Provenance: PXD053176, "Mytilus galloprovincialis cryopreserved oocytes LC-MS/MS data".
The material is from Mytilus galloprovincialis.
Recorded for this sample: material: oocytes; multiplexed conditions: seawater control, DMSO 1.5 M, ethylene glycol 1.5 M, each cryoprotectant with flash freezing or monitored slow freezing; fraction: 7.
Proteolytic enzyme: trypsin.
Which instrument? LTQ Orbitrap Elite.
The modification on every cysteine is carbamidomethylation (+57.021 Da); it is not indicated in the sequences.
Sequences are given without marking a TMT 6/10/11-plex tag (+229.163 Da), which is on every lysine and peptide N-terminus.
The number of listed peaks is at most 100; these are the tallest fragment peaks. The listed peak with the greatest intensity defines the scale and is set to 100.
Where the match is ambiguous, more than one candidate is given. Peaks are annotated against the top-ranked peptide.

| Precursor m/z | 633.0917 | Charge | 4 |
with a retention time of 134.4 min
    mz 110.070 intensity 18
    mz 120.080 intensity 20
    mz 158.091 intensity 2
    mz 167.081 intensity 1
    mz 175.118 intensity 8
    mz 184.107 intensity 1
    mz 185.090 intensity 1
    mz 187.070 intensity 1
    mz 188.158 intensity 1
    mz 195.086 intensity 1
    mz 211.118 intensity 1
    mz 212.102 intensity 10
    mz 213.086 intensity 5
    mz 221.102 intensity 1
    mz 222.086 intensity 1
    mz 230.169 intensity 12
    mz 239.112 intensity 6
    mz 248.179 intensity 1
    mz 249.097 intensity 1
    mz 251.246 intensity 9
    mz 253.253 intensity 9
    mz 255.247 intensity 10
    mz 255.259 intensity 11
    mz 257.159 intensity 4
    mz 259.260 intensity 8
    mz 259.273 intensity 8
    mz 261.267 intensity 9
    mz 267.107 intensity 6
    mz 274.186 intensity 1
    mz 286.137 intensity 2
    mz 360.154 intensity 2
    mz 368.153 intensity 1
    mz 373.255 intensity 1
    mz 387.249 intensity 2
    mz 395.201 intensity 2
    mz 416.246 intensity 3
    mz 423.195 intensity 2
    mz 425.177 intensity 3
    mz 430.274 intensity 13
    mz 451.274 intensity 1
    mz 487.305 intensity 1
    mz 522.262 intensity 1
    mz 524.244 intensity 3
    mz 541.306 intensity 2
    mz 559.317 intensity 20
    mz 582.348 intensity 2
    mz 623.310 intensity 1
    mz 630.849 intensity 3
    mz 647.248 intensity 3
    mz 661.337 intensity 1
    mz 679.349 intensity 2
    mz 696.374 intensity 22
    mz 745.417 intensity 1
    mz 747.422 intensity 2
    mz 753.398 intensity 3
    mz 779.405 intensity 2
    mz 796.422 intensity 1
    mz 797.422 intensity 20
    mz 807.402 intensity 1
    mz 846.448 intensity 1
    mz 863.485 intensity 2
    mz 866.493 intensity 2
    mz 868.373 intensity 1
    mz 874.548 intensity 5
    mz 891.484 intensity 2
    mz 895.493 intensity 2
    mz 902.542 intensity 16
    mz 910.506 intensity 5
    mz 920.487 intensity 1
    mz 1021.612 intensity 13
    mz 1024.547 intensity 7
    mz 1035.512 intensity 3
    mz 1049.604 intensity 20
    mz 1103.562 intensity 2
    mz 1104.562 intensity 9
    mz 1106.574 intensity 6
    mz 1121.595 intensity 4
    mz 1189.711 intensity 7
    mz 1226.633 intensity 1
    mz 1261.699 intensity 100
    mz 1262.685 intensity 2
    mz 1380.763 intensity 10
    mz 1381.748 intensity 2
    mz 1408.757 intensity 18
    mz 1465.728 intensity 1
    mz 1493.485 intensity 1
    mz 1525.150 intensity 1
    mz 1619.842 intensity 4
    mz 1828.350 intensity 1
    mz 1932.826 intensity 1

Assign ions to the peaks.
b6	1261.699
y6	696.374
y5	559.317
b4	1049.604
y7	797.422
F immonium	120.080
H immonium	110.070
b7	1408.757
b3	902.542
a4	1021.612
y4	430.274
tag ion	230.169
int. PN	212.102
a7	1380.763
y10-NH3	1104.562
y1	175.118
y9	1024.547
int. HE	267.107
int. TH	239.112
int. PD	213.086
y8	910.506
a3	874.548
b9	1619.842
y10	1121.595
y2-NH3	257.159
int. THEG	425.177
b1	416.246
y5-H2O	541.306
y7-H2O	779.405
int. HEGV	423.195
int. EGV	286.137
y6-NH3	679.349
int. FPD	360.154
y1-NH3	158.091
int. EG	187.070
y2	274.186
y3	373.255
int. KE	487.305
int. THE	368.153
int. PD-CO	185.090
int. TH-CO	211.118
int. HE-H2O	249.097
int. PN-CO	184.107
int. TH-H2O	221.102

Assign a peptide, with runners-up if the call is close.
WKEFPDFPNITHEGVVR
Certainty: high, 99%

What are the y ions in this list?
y1, y2, y3, y4, y5, y6, y7, y8, y9 and y10.